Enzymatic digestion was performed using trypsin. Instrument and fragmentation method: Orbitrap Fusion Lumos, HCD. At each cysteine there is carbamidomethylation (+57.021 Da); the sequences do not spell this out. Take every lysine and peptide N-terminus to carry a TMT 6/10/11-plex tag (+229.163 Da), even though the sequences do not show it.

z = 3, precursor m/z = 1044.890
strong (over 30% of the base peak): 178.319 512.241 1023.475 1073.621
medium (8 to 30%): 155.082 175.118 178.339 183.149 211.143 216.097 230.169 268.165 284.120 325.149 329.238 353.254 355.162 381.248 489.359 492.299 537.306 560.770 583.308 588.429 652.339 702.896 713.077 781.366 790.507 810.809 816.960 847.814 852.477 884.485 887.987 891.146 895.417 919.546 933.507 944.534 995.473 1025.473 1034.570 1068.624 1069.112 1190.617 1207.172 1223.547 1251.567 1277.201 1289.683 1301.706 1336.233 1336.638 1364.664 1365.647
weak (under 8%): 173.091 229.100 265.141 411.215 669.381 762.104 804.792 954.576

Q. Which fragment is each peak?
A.
| m/z | ion |
|---|---|
| 230.169 | intact tag |
| 268.165 | internal PIG |
| 329.238 | b1 |
| 355.162 | internal PGEA |
| 381.248 | internal LPIG |
| 489.359 | y2 |
| 492.299 | b2 |
| 583.308 | internal PIGLSD |
| 588.429 | y3 |
| 652.339 | b3 |
| 781.366 | b4 |
| 790.507 | y5 |
| 895.417 | b5 |
| 919.546 | y6 |
| 1023.475 | b6 |
| 1073.621 | y8 |
| 1251.567 | b8 |
| 1364.664 | b9 |

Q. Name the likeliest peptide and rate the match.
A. VYCENQPMLPIGLSDIPGEAMVKL
Match confidence: 0.99
Other possibilities: none

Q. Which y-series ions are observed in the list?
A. y2, y3, y5, y6 and y8.

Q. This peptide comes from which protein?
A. Casein kinase II subunit beta (CSNK2B, P67870), residues 112 to 135.

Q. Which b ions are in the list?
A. b1, b2, b3, b4, b5, b6, b8 and b9.